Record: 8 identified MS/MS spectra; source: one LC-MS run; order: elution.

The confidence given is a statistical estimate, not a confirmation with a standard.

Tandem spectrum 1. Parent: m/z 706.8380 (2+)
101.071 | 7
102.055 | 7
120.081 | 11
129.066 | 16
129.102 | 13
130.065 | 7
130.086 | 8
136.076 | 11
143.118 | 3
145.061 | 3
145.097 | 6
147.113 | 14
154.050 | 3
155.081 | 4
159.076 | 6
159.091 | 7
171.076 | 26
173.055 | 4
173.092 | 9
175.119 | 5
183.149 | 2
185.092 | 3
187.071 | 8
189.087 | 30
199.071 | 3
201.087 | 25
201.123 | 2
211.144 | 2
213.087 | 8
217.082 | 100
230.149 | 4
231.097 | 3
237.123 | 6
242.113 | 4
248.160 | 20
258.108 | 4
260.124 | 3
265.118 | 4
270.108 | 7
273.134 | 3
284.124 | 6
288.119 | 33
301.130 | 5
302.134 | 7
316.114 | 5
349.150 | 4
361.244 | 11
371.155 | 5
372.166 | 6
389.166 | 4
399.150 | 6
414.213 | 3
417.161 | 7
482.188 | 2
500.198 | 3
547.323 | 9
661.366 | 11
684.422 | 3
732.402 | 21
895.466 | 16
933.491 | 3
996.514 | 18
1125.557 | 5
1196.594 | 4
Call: TDAETYANWLTK
Match confidence: 99%
Alternative assignments: n/a
Precursor mass error: -0.4 ppm
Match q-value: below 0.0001
Protein: Exported protein (VSAL_II0821, B6ES89)
Peak identities: imm(E) 102.06 | y1-H2O 129.10 | y1-NH3 130.09 | imm(Y) 136.08 | y1 147.11 | internal DA-CO 159.08 | imm(W) 159.09 | internal AE-CO 173.09 | internal DA 187.07 | a2 189.09 | b2-H2O 199.07 | internal AE 201.09 | internal ET-H2O 213.09 | b2 217.08 | y2-H2O 230.15 | internal ET 231.10 | internal TY-CO 237.12 | y2 248.16 | a3 260.12 | internal TY 265.12 | b3-H2O 270.11 | internal NW-CO 273.13 | internal AET-H2O 284.12 | b3 288.12 | internal NW 301.13 | internal AET 302.13 | internal DAE 316.11 | internal YAN 349.15 | y3 361.24 | internal ANW 372.17 | a4 389.17 | b4-H2O 399.15 | internal NWL 414.21 | b4 417.16 | b5-H2O 500.20 | y4 547.32 | y5 661.37 | y6 732.40 | y7 895.47 | y8 996.51 | y9 1125.56 | y10 1196.59

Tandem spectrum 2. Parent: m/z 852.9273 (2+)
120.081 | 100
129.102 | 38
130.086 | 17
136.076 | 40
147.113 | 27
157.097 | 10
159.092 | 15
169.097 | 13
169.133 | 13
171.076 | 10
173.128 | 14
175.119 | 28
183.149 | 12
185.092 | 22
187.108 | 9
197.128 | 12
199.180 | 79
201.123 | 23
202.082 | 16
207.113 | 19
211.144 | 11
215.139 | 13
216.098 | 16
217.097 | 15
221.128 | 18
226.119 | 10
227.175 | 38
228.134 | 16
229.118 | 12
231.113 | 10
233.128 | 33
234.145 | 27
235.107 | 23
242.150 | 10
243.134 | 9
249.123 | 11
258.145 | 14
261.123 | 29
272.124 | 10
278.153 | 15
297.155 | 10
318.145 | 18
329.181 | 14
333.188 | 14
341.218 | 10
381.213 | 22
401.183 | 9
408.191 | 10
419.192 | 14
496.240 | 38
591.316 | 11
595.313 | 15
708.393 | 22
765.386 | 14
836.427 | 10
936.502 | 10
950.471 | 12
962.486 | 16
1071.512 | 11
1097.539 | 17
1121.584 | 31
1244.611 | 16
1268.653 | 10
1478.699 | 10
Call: FSTTFGQDILVDFSK
Match confidence: 99%
Alternative assignments: n/a
Precursor mass error: -0.4 ppm
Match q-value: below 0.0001
Protein: Glucose-6-phosphate isomerase (pgi, B6ELK8)
Peak identities: imm(F) 120.08 | y1-H2O 129.10 | y1-NH3 130.09 | y1 147.11 | a2 207.11 | b2-H2O 217.10 | y2 234.15 | b2 235.11 | b3-H2O 318.15 | y3 381.21 | b4-H2O 419.19 | y4 496.24 | y5 595.31 | y6 708.39 | y8 936.50 | y10 1121.58 | y11 1268.65

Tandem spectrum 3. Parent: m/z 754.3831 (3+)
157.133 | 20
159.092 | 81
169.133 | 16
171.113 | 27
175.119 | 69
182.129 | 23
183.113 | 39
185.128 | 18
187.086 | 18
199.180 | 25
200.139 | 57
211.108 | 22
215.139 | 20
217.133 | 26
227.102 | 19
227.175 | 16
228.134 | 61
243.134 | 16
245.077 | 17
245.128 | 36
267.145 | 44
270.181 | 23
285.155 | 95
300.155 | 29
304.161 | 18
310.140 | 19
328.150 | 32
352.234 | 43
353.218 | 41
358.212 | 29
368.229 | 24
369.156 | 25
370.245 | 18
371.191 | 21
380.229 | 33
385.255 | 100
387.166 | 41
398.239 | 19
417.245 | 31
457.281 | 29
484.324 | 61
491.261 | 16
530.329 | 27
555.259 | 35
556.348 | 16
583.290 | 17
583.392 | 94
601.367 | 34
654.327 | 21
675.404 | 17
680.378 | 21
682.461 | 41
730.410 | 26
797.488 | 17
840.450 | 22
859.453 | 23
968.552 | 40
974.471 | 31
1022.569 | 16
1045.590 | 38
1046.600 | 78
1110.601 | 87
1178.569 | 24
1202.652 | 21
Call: EAWITPETMSFGNDVVVPIR
Match confidence: 90%
Alternative assignments: n/a
Precursor mass error: +3.4 ppm
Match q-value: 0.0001
Protein: Dihydroorotase (pyrC, B6ER91)
Peak identities: imm(W) 159.09 | y1 175.12 | internal TPE-H2O 310.14 | internal TPE 328.15 | y3-NH3 368.23 | b3-H2O 369.16 | y3 385.26 | b3 387.17 | y4 484.32 | b5-H2O 583.29 | y5 583.39 | y6 682.46 | y7 797.49 | y9 968.55 | y11 1202.65
Probably mixed in: LIEQLNELEGFDEEALLER, charge 3, m/z 754.05; its peaks: b2 227.18 | y2 304.16 | y3 417.25 | y4 530.33 | y5 601.37 | y6 730.41 | b7 840.45 | y7 859.45 | y10 1178.57

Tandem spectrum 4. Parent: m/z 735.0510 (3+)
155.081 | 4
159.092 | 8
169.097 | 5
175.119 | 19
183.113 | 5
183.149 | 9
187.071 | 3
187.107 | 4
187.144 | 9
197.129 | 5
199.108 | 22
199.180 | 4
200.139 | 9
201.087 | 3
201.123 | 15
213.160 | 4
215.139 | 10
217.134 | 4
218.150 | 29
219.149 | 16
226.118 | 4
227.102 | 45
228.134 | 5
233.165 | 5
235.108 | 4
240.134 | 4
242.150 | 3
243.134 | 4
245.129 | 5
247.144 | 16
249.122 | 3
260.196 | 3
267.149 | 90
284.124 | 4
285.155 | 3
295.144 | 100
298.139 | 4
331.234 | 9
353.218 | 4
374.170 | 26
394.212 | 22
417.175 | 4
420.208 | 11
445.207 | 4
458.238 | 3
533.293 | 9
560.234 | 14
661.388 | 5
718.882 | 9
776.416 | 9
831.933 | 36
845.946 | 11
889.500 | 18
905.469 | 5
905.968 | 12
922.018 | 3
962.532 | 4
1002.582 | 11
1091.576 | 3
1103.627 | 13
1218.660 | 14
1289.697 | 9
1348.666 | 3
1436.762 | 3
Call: FFVFPEFADTIIDKISDAK
Match confidence: 99%
Alternative assignments: n/a
Precursor mass error: +2.9 ppm
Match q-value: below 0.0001
Protein: Adenylate cyclase (VSAL_I2680, B6EM01)
Peak identities: internal AD 187.07 | internal TI-CO 187.14 | internal TI-H2O 197.13 | internal PE-CO 199.11 | y2-H2O 200.14 | y2-NH3 201.12 | internal TI 215.14 | internal FP-CO 217.13 | y2 218.15 | internal FV-CO 219.15 | internal PE 227.10 | internal FP 245.13 | internal FV 247.14 | y5²⁺ 267.15 | b2 295.14 | internal FPE 374.17 | b3 394.21 | y4 420.21 | internal PEFA 445.21 | y5 533.29 | internal PEFAD 560.23 | y6 661.39 | y13²⁺ 718.88 | y7 776.42 | y15²⁺ 831.93 | y8 889.50 | y16²⁺ 905.47 | y9 1002.58 | y10 1103.63 | y11 1218.66 | y12 1289.70 | y13 1436.76

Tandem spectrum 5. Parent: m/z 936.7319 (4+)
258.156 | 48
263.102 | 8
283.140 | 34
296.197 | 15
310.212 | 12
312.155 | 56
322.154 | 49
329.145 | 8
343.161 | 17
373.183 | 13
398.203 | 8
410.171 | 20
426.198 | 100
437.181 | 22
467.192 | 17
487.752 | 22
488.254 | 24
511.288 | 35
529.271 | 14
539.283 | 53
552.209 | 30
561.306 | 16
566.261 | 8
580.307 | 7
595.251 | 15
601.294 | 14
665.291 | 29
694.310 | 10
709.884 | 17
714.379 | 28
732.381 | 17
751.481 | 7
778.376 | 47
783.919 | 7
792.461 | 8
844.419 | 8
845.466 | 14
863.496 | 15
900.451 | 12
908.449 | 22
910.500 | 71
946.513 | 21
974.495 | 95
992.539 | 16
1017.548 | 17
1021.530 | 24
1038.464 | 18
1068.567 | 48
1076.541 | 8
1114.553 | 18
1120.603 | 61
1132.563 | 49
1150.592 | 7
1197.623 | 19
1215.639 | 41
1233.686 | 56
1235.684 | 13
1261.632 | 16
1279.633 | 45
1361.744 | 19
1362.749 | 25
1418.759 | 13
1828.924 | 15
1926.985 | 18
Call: VLTIDLHAEQIQGFFDVPVDNIFGTPVLLDDM(ox)R
Match confidence: 99%
Alternative assignments: n/a
Precursor mass error: +1.8 ppm
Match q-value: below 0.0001
Protein: Ribose-phosphate pyrophosphokinase (prs, B6EHH1)
Peak identities: y2-CH4SO 258.16 | internal FD 263.10 | b3-H2O 296.20 | internal PVL 310.21 | internal DVP 312.16 | y2 322.15 | internal AEQ 329.15 | internal DNI 343.16 | y3-CH4SO 373.18 | internal FFD 410.17 | internal PVDN 426.20 | y3 437.18 | internal GFFD 467.19 | y8²⁺ 487.75 | y8²⁺+i 488.25 | y9-H2O²⁺ 529.27 | internal PVDNI 539.28 | y4 552.21 | y5-CH4SO 601.29 | y5 665.29 | b13²⁺ 709.88 | y6-CH4SO 714.38 | y6 778.38 | b7 792.46 | b8 863.50 | y16-H2O²⁺ 900.45 | y8-CH4SO 910.50 | y8 974.50 | b9 992.54 | y10-CH4SO 1068.57 | y10-H2O 1114.55 | b10 1120.60 | y10 1132.56 | y11-CH4SO 1215.64 | b11 1233.69 | y11-H2O 1261.63 | y11 1279.63 | b12 1361.74 | b12+i 1362.75 | b13 1418.76 | b17 1926.99

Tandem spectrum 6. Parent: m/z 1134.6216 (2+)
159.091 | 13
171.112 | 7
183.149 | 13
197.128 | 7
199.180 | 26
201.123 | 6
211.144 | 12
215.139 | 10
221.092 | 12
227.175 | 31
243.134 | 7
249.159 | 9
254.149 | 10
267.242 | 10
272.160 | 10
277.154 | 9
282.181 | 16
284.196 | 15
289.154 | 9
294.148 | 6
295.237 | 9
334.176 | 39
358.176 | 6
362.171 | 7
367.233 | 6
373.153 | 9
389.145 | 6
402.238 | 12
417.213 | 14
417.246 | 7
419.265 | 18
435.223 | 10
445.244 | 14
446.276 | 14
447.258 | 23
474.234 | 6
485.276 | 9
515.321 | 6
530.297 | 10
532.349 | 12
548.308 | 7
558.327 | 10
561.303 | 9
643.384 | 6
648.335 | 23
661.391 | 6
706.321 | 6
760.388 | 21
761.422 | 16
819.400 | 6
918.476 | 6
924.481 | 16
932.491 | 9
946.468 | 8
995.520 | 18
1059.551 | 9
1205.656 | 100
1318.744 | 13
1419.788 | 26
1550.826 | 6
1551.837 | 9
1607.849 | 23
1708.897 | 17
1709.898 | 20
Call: LLYGLTGMTIPIAYLSDWLK
Match confidence: 99%
Alternative assignments: n/a
Precursor mass error: +0.5 ppm
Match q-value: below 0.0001
Protein: Outer-membrane lipoprotein LolB (lolB, B6EHH3)
Peak identities: imm(W) 159.09 | internal GL 171.11 | internal IP-CO 183.15 | internal LT-H2O 197.13 | a2 199.18 | internal LS 201.12 | internal IP 211.14 | internal LT 215.14 | internal YG 221.09 | b2 227.18 | internal LY-CO 249.16 | internal GLT-H2O 254.15 | internal GLT 272.16 | internal LY 277.15 | internal PIA 282.18 | internal LYG 334.18 | internal SDW 389.15 | a4 419.27 | internal YGLT 435.22 | internal PIAY 445.24 | y3 446.28 | b4 447.26 | internal PIAYL 558.33 | y4 561.30 | b6-H2O 643.38 | y5 648.34 | b6 661.39 | y6 761.42 | y7 924.48 | b9-H2O 932.49 | y8 995.52 | y10 1205.66 | y11 1318.74 | y12 1419.79 | y13 1550.83 | y13+i 1551.84 | y14 1607.85 | y15 1708.90 | y15+i 1709.90

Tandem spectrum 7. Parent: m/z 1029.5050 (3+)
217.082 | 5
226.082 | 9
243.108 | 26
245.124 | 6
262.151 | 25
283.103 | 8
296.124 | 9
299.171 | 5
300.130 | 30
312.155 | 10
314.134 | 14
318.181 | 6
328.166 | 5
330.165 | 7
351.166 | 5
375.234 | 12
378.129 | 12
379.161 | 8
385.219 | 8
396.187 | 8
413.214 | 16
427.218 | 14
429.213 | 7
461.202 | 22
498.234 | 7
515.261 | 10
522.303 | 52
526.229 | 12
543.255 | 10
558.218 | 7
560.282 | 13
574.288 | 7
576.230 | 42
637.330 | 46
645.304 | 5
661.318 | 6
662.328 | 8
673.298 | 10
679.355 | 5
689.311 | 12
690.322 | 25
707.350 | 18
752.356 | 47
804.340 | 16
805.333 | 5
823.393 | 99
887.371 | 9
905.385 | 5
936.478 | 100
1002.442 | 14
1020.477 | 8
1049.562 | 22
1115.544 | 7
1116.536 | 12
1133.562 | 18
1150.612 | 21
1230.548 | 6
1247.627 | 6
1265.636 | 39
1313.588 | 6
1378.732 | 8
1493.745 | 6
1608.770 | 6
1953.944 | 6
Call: NQGLFFPSELPTFDDIDTLLADDFISR
Match confidence: 99%
Alternative assignments: n/a
Precursor mass error: +0.4 ppm
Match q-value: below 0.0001
Protein: Threonine synthase (thrC, B6EKY6)
Peak identities: internal SE 217.08 | b2-NH3 226.08 | b2 243.11 | y2-NH3 245.12 | y2 262.15 | b3-NH3 283.10 | internal PSE-H2O 296.12 | internal QGL 299.17 | b3 300.13 | internal SEL-H2O 312.16 | internal PSE 314.13 | internal GLF 318.18 | internal SEL 330.17 | y3 375.23 | internal FDD 378.13 | a4 385.22 | b4-NH3 396.19 | b4 413.21 | internal PSEL 427.22 | internal FPSE 461.20 | y4 522.30 | b5-NH3 543.26 | b5 560.28 | internal PTFDD 576.23 | y5 637.33 | a6 679.36 | internal PTFDDI 689.31 | b6-NH3 690.32 | b6 707.35 | y6 752.36 | y7 823.39 | y8 936.48 | b9 1020.48 | y9 1049.56 | b10-H2O 1115.54 | b10-NH3 1116.54 | b10 1133.56 | y10 1150.61 | y11-H2O 1247.63 | y11 1265.64 | y12 1378.73 | y13 1493.75 | y14 1608.77 | y17 1953.94

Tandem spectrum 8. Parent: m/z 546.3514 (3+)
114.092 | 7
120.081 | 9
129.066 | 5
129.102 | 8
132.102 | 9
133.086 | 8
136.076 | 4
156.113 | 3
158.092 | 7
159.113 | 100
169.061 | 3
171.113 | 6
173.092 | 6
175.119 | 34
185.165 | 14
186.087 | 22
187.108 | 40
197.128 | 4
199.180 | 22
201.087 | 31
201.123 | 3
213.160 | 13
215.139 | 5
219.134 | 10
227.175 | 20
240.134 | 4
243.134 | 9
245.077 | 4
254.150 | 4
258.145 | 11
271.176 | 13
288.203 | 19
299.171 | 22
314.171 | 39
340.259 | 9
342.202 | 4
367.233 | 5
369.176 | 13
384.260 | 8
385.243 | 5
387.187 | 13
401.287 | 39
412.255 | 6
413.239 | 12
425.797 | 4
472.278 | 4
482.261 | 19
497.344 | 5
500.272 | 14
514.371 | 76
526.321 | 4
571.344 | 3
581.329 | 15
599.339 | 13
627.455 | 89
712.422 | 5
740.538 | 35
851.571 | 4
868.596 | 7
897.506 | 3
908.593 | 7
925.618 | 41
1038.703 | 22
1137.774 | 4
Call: SVAELVLGQILLLLR
Match confidence: 99%
Alternative assignments: n/a
Precursor mass error: +2.2 ppm
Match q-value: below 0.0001
Protein: D-3-phosphoglycerate dehydrogenase (serA, B6EKP8)
Peak identities: y1-NH3 158.09 | a2 159.11 | internal VA 171.11 | internal AE-CO 173.09 | y1 175.12 | internal LV-CO 185.17 | internal GQ 186.09 | b2 187.11 | internal IL-CO 199.18 | internal AE 201.09 | internal LV 213.16 | internal EL-CO 215.14 | internal IL 227.18 | b3-H2O 240.13 | internal EL 243.13 | b3 258.15 | y2-NH3 271.18 | y2 288.20 | internal LGQ 299.17 | internal AEL 314.17 | internal ILL 340.26 | internal ELV 342.20 | b4-H2O 369.18 | y3-NH3 384.26 | b4 387.19 | y3 401.29 | internal LGQI 412.26 | internal VAEL 413.24 | a5 472.28 | b5-H2O 482.26 | y4-NH3 497.34 | b5 500.27 | y4 514.37 | a6 571.34 | b6-H2O 581.33 | b6 599.34 | y5 627.46 | b7 712.42 | y6 740.54 | y7-NH3 851.57 | y7 868.60 | b9 897.51 | y8-NH3 908.59 | y8 925.62 | y9 1038.70 | y10 1137.77

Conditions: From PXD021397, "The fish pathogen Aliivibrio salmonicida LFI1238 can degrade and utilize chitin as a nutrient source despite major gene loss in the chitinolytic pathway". Sample from Aliivibrio salmonicida LFI1238. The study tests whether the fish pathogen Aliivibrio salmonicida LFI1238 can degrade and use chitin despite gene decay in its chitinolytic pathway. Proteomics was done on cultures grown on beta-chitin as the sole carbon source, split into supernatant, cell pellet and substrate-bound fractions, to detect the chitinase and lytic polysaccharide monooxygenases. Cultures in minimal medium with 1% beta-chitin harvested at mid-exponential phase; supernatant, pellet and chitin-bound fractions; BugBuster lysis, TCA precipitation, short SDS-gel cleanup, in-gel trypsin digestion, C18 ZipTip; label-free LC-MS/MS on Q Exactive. Recorded for this sample: strain: LFI1238; medium: minimal medium with 1% beta-chitin as sole carbon source; time: mid-exponential phase. The peptides come from proteins digested with trypsin. The instrument in this experiment was Q Exactive; ions were fragmented by HCD.